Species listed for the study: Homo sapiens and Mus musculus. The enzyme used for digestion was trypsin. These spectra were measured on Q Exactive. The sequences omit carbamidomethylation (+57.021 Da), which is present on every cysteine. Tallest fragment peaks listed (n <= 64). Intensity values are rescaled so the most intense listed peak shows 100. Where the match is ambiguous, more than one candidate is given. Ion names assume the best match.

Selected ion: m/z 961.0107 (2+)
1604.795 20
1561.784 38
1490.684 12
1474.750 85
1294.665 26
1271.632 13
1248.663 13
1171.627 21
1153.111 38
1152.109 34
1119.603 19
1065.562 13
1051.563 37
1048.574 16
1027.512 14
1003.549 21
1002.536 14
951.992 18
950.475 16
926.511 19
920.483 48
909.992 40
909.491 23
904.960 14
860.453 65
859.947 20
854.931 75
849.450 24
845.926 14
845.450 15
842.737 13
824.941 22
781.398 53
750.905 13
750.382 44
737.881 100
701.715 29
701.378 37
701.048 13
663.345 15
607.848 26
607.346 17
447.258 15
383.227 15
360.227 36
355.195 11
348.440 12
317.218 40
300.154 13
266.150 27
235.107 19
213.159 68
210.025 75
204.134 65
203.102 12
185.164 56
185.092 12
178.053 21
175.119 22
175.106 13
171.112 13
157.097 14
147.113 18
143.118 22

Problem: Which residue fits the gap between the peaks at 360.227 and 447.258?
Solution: Observed difference: 87.031. Matching residue: serine (S). Residue mass: 87.032.

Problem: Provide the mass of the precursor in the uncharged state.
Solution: Taking the proton mass 1.00728 off the m/z and then multiplying by 2 gives 1920.007 Da.

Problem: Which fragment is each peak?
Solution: y1 147.113 | y2 204.134 | y3 317.218 | y6 663.345 | y7 750.382 | y8 849.450 | y9 920.483 | y10 1048.574 | y11 1119.603 | y12 1248.663 | y14 1474.750 | y14^2 737.881 | y15 1561.784 | y15^2 781.398 | y16^2 854.931 | b2 213.159 | b3 360.227 | b4 447.258 | b11 1171.627 | b15 1604.795 | y16-18^2 845.926 | a2 185.164 | prec-18^2 951.992 | internal AV-28 143.118 | internal SP-28 157.097 | internal AV 171.112 | internal SP 185.092 | internal FS 235.107

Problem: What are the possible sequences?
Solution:
  IVFSPEEAKAVSSQMIGK | firm